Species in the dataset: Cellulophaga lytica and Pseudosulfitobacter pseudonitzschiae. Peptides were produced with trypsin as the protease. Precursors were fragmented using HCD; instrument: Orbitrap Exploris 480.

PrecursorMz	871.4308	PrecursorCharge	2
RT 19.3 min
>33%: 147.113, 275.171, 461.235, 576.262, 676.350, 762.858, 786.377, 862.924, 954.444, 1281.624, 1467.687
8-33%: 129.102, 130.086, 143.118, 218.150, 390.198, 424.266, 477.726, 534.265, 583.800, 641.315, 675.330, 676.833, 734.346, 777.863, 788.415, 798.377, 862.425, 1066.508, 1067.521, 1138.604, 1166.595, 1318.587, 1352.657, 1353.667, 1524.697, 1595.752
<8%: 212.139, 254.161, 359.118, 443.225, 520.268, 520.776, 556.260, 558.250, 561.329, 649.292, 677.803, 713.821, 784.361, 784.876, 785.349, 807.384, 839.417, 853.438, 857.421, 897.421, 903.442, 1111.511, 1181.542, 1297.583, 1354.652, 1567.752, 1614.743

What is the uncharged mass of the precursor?
1740.847 Da, which is the difference m/z − 1.00728 multiplied by 2.

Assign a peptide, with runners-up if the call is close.
GIPRHDYDIVDADGAK
Probability correct: 99%
Runners-up: none

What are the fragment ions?
147.113 y1+ +K; 218.150 y2+ +A; 275.171 y3+ +G; 390.198 y4+ +D; 461.235 y5+ +A; 576.262 y6+ +D; 675.330 y7+ +V; 788.415 y8+ +I; 903.442 y9+ +D; 1066.508 y10+ +Y; 1181.542 y11+ +D; 1318.587 y12+ +H; 786.377 y14++ +PR; 424.266 b4+; 561.329 b5+ +H; 676.350 b6+ +D; 839.417 b7+ +Y; 954.444 b8+ +D; 477.726 b8++; 1067.521 b9+ +I; 534.265 b9++; 1166.595 b10+ +V; 583.800 b10++; 1281.624 b11+ +D; 641.315 b11++; 1352.657 b12+ +A; 676.833 b12++; 1467.687 b13+ +D; 734.346 b13++; 1524.697 b14+ +G; 762.858 b14++; 1595.752 b15+ +A; 798.377 b15++; 129.102 y1-H2O+; 130.086 y1-NH3+; 443.225 y5-H2O+; 558.250 y6-H2O+; 777.863 y14-NH3++; 143.118 a2+; 1138.604 a10+; 1567.752 a15+; 862.425 precursor-H2O++; 254.161 int PR; 359.118 int DADG; 862.924 precursor-H2O++ isotope; 1353.667 b12+ isotope

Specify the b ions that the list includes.
b4, b5, b6, b7, b8, b9, b10, b11, b12, b13, b14 and b15.

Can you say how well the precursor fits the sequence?
The computed m/z is 871.4288; the error is therefore +2.3 ppm.

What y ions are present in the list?
y1, y2, y3, y4, y5, y6, y7, y8, y9, y10, y11, y12 and y14.

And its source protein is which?
Aminomethyltransferase (gcvT, F0RH85, Cellulophaga lytica), residues 292 to 307.